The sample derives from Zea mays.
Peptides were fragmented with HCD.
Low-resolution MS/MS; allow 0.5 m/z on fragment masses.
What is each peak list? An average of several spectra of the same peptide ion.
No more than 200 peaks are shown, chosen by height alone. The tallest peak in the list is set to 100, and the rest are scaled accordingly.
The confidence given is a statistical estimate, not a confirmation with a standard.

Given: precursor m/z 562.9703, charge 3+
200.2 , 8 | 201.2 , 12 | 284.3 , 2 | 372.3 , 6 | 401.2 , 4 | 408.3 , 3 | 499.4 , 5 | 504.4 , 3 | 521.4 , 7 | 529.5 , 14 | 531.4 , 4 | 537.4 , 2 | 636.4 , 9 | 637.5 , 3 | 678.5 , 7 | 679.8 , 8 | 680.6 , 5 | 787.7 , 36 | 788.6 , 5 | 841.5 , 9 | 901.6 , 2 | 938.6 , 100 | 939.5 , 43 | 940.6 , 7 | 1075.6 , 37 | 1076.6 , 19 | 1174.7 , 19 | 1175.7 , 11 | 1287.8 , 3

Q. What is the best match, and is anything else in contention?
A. ISGAAIVHPYFLGADR, near certain

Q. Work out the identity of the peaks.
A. b2 201.2; a5 372.3; y4-NH3 401.2; y9-H2O^2 529.5; y5 531.4; y6 678.5; y12^2 679.8; y15^2 787.7; y7 841.5; y8 938.6; y8+i 939.5; y9 1075.6; y9+i 1076.6; y10 1174.7; y10+i 1175.7; y11 1287.8

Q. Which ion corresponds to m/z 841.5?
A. Assignment for m/z 841.5: y7, i.e. the last 7 residues (YFLGADR), charge 1+.